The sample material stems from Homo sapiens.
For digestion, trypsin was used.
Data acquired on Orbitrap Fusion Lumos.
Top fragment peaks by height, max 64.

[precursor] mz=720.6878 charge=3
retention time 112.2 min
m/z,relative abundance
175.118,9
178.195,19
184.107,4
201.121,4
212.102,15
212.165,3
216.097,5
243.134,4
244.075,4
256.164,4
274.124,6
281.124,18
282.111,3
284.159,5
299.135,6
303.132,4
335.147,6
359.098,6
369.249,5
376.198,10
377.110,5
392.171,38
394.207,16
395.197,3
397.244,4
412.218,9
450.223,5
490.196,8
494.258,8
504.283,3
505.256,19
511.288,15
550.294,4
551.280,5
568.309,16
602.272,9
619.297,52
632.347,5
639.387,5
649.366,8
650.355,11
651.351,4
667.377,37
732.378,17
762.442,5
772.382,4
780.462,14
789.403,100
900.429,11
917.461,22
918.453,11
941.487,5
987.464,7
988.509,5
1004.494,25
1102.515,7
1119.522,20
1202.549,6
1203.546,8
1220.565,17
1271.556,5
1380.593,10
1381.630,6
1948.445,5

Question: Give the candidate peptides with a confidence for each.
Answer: {"NPSIVGVLC[Carbamidomethyl]TDSQGLNLGC[Carbamidomethyl]R": "very strong"}

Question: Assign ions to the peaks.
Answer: 175.118 -> y1 | 335.147 -> y2 | 392.171 -> y3 | 505.256 -> y4 | 619.297 -> y5 | 732.378 -> y6 | 789.403 -> y7 | 917.461 -> y8 | 1004.494 -> y9 | 1119.522 -> y10 | 1220.565 -> y11 | 1380.593 -> y12 | 212.102 -> b2 | 299.135 -> b3 | 412.218 -> b4 | 511.288 -> b5 | 568.309 -> b6 | 667.377 -> b7 | 780.462 -> b8 | 602.272 -> y5-NH3 | 772.382 -> y7-NH3 | 900.429 -> y8-NH3 | 987.464 -> y9-NH3 | 1202.549 -> y11-H2O | 1203.546 -> y11-NH3 | 281.124 -> b3-H2O | 282.111 -> b3-NH3 | 394.207 -> b4-H2O | 395.197 -> b4-NH3 | 494.258 -> b5-NH3 | 550.294 -> b6-H2O | 551.280 -> b6-NH3 | 649.366 -> b7-H2O | 650.355 -> b7-NH3 | 762.442 -> b8-H2O | 184.107 -> a2 | 216.097 -> SQ internal | 256.164 -> VGV internal | 274.124 -> LC[Carbamidomethyl] internal | 369.249 -> IVGV internal | 377.110 -> C[Carbamidomethyl]TD internal | 397.244 -> PSIV internal | 490.196 -> LC[Carbamidomethyl]TD internal

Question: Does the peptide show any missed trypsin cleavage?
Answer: Zero.

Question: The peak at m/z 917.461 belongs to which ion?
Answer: The peak at m/z 917.461 comes from y8, that is, the last 8 residues (QGLNLGCR), charge 1+.

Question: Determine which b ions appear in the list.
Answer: b2, b3, b4, b5, b6, b7 and b8.

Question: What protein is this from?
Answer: Ragulator complex protein LAMTOR5 (LAMTOR5, O43504), residues 15 to 34.